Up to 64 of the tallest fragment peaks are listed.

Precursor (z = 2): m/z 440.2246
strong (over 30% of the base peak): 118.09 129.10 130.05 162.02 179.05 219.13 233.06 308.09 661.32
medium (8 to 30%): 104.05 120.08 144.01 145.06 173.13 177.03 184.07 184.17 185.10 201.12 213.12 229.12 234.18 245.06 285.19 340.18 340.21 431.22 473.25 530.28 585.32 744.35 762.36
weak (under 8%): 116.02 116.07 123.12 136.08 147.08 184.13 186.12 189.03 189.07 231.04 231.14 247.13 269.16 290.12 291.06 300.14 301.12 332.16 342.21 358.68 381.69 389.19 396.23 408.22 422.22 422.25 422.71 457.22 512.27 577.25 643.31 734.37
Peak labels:
118.09: y1 +V
219.13: y2 +T
186.12: b2 +KG
285.19: b3 +V
342.21: b4 +G
473.25: b5 +M
530.28: b6 +G
661.32: b7 +M
762.36: b8 +T
381.69: b8(2+)
201.12: y2-H2O
332.16: y3-H2O
389.19: y4-H2O
577.25: y6-H2O
512.27: b6-H2O
643.31: b7-H2O
744.35: b8-H2O
734.37: a8
431.22: precursor-H2O(2+)
290.12: internal-GMT
104.05: immonium M
Top candidate: KGVGMGMTV (confident, 99%)
Calculated mass: 878.4354 Da; Bond coverage: 7 of 8; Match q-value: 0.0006; Protein match: Heme-binding protein 1 (Hebp1, Q9R257); Position in protein: 72-80; Stretches of unproven order: K1-G2

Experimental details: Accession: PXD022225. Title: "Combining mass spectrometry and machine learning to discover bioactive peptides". The sample material stems from Mus musculus. Protease: none. Fragmentation was carried out by HCD.